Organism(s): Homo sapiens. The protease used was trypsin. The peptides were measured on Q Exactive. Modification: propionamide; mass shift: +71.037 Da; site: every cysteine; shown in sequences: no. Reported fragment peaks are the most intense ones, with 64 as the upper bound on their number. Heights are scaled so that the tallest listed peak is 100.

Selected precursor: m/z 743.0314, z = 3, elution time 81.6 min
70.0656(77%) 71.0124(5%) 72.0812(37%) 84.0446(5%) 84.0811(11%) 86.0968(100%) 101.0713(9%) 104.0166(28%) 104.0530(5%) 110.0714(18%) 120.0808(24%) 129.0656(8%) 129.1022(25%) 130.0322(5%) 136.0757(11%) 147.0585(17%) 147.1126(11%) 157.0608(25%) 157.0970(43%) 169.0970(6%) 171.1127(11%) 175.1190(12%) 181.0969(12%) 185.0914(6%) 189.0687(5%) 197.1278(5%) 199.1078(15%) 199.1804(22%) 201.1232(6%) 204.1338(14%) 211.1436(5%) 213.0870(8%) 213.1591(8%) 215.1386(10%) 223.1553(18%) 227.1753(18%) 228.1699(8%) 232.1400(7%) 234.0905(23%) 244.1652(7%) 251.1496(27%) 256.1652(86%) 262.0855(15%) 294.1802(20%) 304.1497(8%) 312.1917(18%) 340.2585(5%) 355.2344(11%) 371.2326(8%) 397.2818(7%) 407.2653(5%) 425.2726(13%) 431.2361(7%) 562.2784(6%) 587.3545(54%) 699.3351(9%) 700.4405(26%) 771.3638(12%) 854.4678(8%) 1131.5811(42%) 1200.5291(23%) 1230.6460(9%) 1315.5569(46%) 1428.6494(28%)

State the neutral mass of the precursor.
Neutral mass: 2226.072 Da; formula: (m/z − 1.00728) × 3.

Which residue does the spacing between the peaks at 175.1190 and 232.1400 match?
Observed difference: 57.0210. Matching residue: glycine (G). Residue mass: 57.0215.

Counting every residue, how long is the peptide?
20 residues long.

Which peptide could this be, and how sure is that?
CSPTLLLLN(deam)GQAACHMAQGR (confident)

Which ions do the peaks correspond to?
{"y1 +R": 175.1190, "y2 +G": 232.1400, "y4 +AQ": 431.2361, "y5 +M": 562.2784, "y6 +H": 699.3351, "y11": 1200.5291, "y12 +N(deam)": 1315.5569, "y13 +L": 1428.6494, "y14(2+) +L": 771.3638, "b2 +CS": 262.0855, "a1": 147.0585, "a2": 234.0905, "int(PTL-H2O)": 294.1802, "int(PTL)": 312.1917, "int(LLL)": 340.2585, "int(PTLL)": 425.2726, "immonium P": 70.0656, "immonium Q-NH3": 84.0446, "immonium L/I": 86.0968, "immonium Q": 101.0713, "immonium M": 104.0530, "immonium H": 110.0714}

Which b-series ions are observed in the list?
b2.

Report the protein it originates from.
Coatomer subunit epsilon (COPE, O14579), residues 212 to 231.

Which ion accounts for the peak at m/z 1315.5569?
The ion at m/z 1315.5569 is y12, corresponding to the last 12 residues (NGQAACHMAQGR), charge 1+.

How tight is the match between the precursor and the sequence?
The error is +0.7 ppm relative to the theoretical m/z of 743.0309.